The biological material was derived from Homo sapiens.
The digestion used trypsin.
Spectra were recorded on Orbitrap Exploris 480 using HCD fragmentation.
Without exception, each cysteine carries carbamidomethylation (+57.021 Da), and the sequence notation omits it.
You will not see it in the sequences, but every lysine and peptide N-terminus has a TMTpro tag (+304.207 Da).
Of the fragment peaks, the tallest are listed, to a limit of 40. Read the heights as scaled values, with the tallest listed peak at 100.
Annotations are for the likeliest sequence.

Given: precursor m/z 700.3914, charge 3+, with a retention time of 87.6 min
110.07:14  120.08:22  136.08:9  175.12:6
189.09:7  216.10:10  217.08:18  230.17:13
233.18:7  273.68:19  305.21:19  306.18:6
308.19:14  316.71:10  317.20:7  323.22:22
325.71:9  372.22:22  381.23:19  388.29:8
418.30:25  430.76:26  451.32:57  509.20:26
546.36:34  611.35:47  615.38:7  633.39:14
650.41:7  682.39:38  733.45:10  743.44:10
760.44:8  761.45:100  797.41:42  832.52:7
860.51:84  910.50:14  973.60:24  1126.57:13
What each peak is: 451.32 is y_1 +K, 611.35 is y_2 +C, 306.18 is y_2++, 682.39 is y_3 +A, 797.41 is y_4 +D, 910.50 is y_5 +L, 1126.57 is y_7 +SE, 418.30 is b_1 +L, 546.36 is b_2 +Q, 633.39 is b_3 +S, 761.45 is b_4 +Q, 860.51 is b_5 +V, 973.60 is b_6 +I, 615.38 is b_3-H2O, 743.44 is b_4-H2O, 733.45 is a_4, 832.52 is a_5, 189.09 is int SE-CO, 216.10 is int QS, 217.08 is int SE, 305.21 is whole tag
Assignment: LQSQVISELDACK
Confidence: almost certain
PTMs: only the fixed ones | Elemental formula: C78[13C]14H157N19[15N]4O29S | Mass error: -3.1 ppm | Cleavages seen: 11 of 12 | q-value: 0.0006 | Protein match: EMILIN-2 (EMILIN2, Q9BXX0) | Species: Homo sapiens